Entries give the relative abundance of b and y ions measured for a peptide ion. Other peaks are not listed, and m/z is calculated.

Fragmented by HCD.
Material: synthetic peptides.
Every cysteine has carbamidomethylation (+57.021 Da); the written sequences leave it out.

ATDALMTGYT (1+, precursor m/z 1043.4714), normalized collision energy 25
173.092	20	b2
283.129	40	y2
288.119	180	b3
340.150	30	y3
359.156	529	b4
441.198	100	y4
472.240	999	b5
572.238	719	y5
603.281	599	b6
685.323	240	y6
704.328	410	b7
756.360	40	y7
761.350	430	b8
871.387	30	y8
924.413	939	b9

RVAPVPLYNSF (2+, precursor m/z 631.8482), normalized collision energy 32
166.086	170	y1
253.118	220	y2
256.177	20	b2
310.698	140	b6^2
327.214	80	b3
367.161	40	y3
367.240	20	b7^2
424.267	30	b4
523.335	999	b5
530.225	20	y4
549.309	40	b10^2
620.388	20	b6
733.472	649	b7
740.361	110	y6
896.535	320	b8
1010.578	180	b9
1097.610	30	b10

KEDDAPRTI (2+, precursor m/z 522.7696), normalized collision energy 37
233.150	30	y2
258.145	70	b2
373.172	70	b3
389.251	20	y3
457.222	20	b8^2
486.303	310	y4
488.199	40	b4
557.341	889	y5
672.367	410	y6
787.394	719	y7
916.437	999	y8

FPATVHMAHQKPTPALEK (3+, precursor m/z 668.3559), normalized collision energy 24
245.128	333	b2
560.771	166	b10^2
624.819	666	b11^2
744.393	500	y13^2
755.430	666	y7
793.927	333	y14^2
844.451	500	y15^2
879.970	999	y16^2
928.496	333	y17^2
928.977	500	b17^2